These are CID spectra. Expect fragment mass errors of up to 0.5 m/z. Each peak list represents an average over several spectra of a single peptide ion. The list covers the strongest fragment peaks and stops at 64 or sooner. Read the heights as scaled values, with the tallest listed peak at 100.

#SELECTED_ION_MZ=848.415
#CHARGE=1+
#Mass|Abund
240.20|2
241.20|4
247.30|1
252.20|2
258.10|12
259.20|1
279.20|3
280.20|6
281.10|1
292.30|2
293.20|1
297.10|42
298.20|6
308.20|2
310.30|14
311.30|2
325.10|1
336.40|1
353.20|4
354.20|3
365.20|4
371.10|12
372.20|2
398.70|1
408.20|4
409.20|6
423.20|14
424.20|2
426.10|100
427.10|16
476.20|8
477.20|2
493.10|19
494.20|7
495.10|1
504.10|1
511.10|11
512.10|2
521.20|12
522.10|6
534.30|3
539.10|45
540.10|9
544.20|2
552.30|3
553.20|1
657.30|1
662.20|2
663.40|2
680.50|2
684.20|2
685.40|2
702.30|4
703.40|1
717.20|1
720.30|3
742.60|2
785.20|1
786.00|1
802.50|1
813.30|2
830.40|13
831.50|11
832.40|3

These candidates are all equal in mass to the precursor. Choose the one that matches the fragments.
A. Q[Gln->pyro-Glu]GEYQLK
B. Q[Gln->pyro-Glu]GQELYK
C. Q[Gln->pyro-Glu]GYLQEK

Candidate B.

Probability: 0.99
Fragment matches:
426.10  b4
539.10  b5
297.10  b3
427.10  b4+i
423.20  y3
830.40  prec-H2O
521.20  b5-H2O
540.10  b5+i
552.30  y4
424.20  y3+i
553.20  y4+i